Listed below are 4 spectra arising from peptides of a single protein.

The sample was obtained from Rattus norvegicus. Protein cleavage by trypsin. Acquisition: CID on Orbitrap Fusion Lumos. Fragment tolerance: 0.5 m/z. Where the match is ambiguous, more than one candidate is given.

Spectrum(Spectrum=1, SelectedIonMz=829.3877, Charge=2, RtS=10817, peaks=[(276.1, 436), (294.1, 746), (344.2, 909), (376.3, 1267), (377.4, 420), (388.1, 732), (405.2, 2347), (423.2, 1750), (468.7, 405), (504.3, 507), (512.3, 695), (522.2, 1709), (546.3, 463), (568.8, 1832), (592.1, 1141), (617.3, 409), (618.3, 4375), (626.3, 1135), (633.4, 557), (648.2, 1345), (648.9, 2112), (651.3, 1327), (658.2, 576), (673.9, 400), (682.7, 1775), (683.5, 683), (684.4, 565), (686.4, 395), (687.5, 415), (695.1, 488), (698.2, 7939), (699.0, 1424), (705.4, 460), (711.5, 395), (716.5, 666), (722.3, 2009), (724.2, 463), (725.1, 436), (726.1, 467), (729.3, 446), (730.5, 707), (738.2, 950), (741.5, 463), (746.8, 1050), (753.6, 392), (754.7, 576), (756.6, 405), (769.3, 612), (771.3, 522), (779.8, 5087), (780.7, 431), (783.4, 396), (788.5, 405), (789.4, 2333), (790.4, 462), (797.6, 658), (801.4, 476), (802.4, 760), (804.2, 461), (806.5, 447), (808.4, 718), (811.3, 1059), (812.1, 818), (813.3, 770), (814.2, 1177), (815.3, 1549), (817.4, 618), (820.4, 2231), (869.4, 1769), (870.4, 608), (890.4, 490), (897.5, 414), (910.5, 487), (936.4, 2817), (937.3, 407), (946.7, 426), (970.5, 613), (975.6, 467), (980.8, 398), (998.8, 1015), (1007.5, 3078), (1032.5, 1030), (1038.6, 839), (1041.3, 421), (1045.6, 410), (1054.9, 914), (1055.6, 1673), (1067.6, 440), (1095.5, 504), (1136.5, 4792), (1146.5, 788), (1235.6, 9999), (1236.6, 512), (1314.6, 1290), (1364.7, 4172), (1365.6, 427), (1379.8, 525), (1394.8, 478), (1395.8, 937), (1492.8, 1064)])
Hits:
1. [+229.1629]-NPANYFAEVEQM[+15.9949] | 99%
Peak identities: y2-H2O at 276.1, y2 at 294.1, b1 at 344.2, y3-H2O at 405.2, y3 at 423.2, y4-H2O at 504.3, b3 at 512.3, y4 at 522.2, b4 at 626.3, y5 at 651.3, y6 at 722.3, b5-H2O at 771.3, b5 at 789.4, b5 M+1 at 790.4, prec-H2O²⁺ at 820.4, y7 at 869.4, y7 M+1 at 870.4, b6 at 936.4, b6 M+1 at 937.3, b7 at 1007.5, y8 at 1032.5, b8 at 1136.5, y9 at 1146.5, b9 at 1235.6, b9 M+1 at 1236.6, y11 at 1314.6, b10 at 1364.7, b10 M+1 at 1365.6, b11 at 1492.8

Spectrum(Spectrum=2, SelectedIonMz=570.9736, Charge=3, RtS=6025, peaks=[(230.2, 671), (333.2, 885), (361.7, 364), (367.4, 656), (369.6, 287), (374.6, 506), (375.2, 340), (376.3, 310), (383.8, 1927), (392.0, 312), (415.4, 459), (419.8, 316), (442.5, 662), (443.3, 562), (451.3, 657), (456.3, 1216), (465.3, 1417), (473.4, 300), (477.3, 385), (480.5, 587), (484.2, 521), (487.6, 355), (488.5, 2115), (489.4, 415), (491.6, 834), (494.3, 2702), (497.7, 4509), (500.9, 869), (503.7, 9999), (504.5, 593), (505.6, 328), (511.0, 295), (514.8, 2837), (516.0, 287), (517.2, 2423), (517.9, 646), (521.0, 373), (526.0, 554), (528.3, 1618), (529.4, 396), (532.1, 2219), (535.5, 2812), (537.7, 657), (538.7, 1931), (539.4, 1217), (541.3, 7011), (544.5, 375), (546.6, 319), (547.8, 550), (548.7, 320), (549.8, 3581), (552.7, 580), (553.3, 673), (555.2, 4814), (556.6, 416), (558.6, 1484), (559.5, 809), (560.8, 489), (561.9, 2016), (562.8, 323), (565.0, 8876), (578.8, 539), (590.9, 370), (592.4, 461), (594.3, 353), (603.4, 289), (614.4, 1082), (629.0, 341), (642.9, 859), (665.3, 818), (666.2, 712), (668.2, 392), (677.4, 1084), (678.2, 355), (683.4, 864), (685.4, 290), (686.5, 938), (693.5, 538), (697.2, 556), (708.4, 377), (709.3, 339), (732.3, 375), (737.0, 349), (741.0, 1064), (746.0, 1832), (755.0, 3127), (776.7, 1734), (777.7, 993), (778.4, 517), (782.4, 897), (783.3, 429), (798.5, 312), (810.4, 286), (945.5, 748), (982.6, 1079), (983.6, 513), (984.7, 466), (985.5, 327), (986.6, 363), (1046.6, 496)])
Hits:
1. [+229.1629]-NAIHTYVQAGSHIA | 99%
Peak identities: b4²⁺ or y7-H2O²⁺ at 333.2, b5²⁺ at 383.8, b6²⁺ at 465.3, y5 at 484.2, b12³⁺ at 503.7, b7²⁺ or y10-H2O²⁺ at 514.8, b3 at 528.3, b3 M+1 at 529.4, b13³⁺ at 541.3, y6 at 555.2, prec-H2O³⁺ at 565.0, b9²⁺ at 614.4, b10²⁺ at 642.9, b4 at 665.3, b11-H2O²⁺ at 677.4, y7 at 683.4, b11²⁺ at 686.5, b12-H2O²⁺ at 746.0, b12²⁺ at 755.0, y8 at 782.4, y8 M+1 at 783.3, y9 at 945.5, y10 at 1046.6

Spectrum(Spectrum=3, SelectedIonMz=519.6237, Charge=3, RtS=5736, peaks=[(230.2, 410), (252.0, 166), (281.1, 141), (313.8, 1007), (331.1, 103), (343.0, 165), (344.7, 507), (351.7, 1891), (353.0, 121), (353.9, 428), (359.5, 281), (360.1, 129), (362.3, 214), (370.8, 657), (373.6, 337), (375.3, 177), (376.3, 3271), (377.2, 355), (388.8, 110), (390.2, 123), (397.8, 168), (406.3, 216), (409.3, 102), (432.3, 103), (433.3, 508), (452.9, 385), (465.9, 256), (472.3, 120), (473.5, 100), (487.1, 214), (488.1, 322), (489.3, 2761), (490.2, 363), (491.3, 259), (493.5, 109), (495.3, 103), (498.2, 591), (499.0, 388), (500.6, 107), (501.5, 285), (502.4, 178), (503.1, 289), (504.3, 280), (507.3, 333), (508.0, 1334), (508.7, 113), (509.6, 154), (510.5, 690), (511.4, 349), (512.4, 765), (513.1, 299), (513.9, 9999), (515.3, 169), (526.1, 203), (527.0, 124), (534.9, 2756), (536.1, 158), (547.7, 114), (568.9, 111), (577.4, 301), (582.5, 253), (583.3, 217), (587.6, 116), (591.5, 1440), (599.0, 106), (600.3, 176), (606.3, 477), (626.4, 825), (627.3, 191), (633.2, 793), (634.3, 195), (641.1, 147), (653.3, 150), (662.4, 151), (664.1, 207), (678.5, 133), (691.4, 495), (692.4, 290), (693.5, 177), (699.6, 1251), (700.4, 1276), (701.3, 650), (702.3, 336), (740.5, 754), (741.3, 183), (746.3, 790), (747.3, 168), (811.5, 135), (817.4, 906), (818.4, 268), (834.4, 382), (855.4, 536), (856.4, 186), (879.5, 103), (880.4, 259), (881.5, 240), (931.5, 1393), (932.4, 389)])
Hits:
1. [+229.1629]-C[+57.0215]ENIANHLK[+229.1629] | 99%
Peak identities: y3²⁺ at 313.8, y4²⁺ at 370.8, b4²⁺ at 373.6, y1 at 376.3, y1 M+1 at 377.2, y5²⁺ at 406.3, y2 at 489.3, y2 M+1 at 490.2, prec-H2O³⁺ at 513.9, b7²⁺ at 534.9, b8²⁺ at 591.5, y3 at 626.4, y3 M+1 at 627.3, b3 at 633.2, b3 M+1 at 634.3, y4 at 740.5, y4 M+1 at 741.3, b4 at 746.3, b4 M+1 at 747.3, b5 at 817.4, b5 M+1 at 818.4, b6 at 931.5, b6 M+1 at 932.4

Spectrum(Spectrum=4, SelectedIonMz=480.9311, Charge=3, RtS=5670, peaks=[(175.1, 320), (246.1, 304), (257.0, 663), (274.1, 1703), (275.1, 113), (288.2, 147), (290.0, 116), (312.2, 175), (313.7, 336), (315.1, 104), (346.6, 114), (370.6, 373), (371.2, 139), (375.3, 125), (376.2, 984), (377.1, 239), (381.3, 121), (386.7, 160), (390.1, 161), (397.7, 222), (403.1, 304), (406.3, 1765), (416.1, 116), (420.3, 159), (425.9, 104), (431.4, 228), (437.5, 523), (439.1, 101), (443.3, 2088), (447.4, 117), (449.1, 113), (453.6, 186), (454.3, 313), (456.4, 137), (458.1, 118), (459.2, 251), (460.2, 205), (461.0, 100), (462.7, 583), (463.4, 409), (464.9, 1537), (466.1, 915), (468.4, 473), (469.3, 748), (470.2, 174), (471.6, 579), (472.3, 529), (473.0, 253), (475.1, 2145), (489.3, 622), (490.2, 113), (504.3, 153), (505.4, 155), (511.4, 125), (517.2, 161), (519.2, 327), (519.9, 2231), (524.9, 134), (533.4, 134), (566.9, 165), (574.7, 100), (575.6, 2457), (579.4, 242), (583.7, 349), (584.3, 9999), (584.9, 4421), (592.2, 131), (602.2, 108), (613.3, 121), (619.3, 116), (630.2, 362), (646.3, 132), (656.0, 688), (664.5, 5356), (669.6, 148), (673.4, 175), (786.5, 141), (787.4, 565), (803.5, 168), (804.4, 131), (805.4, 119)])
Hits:
1. LC[+57.0215]ENIANHLK[+229.1629] | 99%
Peak identities: a2 at 246.1, b2 at 274.1, y1 at 376.2, y1 M+1 at 377.1, b3 at 403.1, y5²⁺ at 406.3, y9³⁺ at 443.3, y6²⁺ at 462.7, y2-NH3 at 472.3, prec-H2O³⁺ at 475.1, y2 at 489.3, y2 M+1 at 490.2, y7²⁺ at 519.9, y8-H2O²⁺ or y8-NH3²⁺ at 575.6, y8²⁺ at 584.3, b5 at 630.2, y9²⁺ at 664.5

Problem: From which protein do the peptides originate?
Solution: Catalase (Cat, P04762).

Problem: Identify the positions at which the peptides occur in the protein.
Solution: NPANYFAEVEQM (321-332), LCENIANHLK (459-468), CENIANHLK (460-468), NAIHTYVQAGSHIA (507-520).

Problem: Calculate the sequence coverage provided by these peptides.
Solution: Coverage: 36 of 527 residues, 7%.